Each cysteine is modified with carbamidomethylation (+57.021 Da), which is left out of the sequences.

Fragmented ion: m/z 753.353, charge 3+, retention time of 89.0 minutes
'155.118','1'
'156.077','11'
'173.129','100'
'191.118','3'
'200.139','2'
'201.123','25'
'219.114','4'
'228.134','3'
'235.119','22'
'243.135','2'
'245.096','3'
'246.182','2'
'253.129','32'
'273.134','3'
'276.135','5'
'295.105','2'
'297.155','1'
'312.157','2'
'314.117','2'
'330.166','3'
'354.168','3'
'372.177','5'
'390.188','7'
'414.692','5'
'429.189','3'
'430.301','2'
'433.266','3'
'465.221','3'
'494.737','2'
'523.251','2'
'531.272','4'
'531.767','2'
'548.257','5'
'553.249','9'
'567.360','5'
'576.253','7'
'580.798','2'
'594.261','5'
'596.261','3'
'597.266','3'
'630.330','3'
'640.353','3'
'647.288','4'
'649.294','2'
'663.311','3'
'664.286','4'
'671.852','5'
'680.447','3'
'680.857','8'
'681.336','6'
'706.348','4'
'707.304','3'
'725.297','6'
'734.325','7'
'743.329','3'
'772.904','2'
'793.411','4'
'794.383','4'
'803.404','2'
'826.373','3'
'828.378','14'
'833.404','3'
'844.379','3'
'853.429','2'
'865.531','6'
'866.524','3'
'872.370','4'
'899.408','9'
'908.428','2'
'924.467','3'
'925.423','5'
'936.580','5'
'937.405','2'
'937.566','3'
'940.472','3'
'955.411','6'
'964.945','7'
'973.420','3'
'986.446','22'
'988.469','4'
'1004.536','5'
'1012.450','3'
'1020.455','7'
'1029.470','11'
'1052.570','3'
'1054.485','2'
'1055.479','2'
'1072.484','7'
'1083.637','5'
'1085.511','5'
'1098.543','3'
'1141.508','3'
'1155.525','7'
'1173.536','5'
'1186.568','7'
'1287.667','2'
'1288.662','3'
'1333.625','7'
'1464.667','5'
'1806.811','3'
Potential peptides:
- SIEGGVNHMFTVSAFQYHPH | near certain
PTMs: none
Molecular formula: C102H144N28O29S
Monoisotopic mass: 2257.0375 Da
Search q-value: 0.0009
Source protein: Glucosamine-6-phosphate isomerase (NEMVEDRAFT_v1g180131, A7RND1)
Termini: one end was not made by the enzyme
Order taken from the database: S1-I2, G4-H8, F15-Q16
Annotated peaks:
a2	173.129
y2	253.129
b2	201.123
y2-H2O	235.119
y8	986.446
y6	828.378
y18^2+	1029.470
y1	156.077
y4	553.249
y7	899.408
y3	390.188
y17^2+	964.945
int(FQYH)	576.253
y11	1333.625
y10	1186.568
b10	1072.484
b11-H2O	1155.525
y18-H2O^2+	1020.455
y12	1464.667
y6^2+	414.692
y3-H2O	372.177
b9	925.423
int(FQ)	276.135
b11	1173.536
y9	1085.511
int(AF)	219.114
y5-NH3	664.286
b8	794.383
b3	330.166
int(AF-CO)	191.118
int(QYH)	429.189
b3-H2O	312.157
b10-H2O M+1	1055.479
b10-H2O	1054.485
int(IE)	243.135

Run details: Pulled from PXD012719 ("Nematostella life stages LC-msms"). Sample from Nematostella vectensis. enzyme=trypsin. Fragmentation: HCD; instrument: Q Exactive.